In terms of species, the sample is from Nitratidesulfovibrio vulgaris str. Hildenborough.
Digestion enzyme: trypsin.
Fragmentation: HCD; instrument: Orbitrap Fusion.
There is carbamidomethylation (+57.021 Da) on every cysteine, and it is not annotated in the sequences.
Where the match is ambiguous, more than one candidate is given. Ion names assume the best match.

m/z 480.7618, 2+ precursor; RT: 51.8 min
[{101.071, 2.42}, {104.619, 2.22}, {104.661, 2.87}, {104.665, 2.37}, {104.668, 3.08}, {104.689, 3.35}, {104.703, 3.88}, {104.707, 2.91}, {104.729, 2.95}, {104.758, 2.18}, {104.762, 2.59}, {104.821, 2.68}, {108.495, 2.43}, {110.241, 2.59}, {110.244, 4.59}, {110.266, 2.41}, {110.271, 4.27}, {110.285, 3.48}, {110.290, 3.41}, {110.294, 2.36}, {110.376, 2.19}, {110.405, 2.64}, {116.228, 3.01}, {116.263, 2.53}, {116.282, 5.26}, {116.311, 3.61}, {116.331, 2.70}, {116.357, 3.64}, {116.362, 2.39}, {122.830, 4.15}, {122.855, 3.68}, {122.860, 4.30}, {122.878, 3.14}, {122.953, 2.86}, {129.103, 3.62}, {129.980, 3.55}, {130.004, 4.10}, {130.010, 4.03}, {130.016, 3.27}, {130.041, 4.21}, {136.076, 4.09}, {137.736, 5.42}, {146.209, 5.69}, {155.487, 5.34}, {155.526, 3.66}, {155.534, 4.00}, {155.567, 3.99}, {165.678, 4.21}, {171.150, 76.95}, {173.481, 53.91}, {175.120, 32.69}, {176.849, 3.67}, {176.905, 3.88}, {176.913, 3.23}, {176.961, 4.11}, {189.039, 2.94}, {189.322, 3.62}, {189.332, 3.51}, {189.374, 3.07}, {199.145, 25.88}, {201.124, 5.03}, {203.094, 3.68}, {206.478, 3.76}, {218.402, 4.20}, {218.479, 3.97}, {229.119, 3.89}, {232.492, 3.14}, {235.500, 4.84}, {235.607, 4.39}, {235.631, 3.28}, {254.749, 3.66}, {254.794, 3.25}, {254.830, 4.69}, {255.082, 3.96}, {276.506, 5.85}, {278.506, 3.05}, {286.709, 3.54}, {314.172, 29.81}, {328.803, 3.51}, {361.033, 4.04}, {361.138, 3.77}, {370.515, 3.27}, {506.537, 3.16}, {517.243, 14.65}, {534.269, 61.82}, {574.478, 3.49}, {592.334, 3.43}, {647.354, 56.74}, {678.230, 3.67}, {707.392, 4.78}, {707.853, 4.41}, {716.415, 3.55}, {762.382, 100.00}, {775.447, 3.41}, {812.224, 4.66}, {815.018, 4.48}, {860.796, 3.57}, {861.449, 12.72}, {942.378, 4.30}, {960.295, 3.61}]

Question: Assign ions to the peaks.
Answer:
171.150  a2
175.120  y1
199.145  b2
201.124  int(DL-CO)
229.119  int(DL)
314.172  b3
517.243  y4-NH3
534.269  y4
647.354  y5
762.382  y6
861.449  y7

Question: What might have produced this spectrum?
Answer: VVDLPFDR
Estimated probability: 0.99

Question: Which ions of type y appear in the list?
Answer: y1, y4, y5, y6 and y7.

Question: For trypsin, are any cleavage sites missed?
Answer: There are none.

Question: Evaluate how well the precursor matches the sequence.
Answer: The m/z should be 480.7611 in theory, so the error is +1.5 ppm.

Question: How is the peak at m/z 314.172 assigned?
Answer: That peak, m/z 314.172, is b3: the first 3 residues (VVD), charge 1+.